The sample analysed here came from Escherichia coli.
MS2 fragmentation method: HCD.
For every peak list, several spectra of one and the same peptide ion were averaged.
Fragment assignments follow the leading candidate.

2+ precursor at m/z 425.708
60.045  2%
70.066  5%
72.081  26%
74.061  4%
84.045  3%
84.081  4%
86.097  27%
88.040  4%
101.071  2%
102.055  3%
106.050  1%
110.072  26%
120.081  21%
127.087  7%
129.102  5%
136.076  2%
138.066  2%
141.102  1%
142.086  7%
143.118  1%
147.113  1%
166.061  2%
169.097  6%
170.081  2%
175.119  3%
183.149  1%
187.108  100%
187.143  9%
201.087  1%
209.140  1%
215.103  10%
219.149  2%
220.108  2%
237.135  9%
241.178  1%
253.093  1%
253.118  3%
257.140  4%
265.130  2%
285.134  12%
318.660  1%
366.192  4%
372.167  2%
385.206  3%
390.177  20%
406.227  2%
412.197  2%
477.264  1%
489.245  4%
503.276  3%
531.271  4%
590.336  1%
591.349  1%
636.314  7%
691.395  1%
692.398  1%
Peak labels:
60.05  imm. S
72.08  imm. V
88.04  a1
106.05  y1
110.07  imm. H
120.08  imm. F
187.11  a2
209.14  VH-CO internal
215.10  b2
237.14  VH internal
253.12  y2
257.14  HF-CO internal
285.13  HF internal
318.66  y5^2+
372.17  y3-H2O
390.18  y3
489.25  y4
531.27  FVHF internal
636.31  y5
Best hit: DVFVHFS
ID confidence: 0.99
Monoisotopic mass: 849.4021 Da; Explained intensity: 67%; Bonds covered: 5 of 6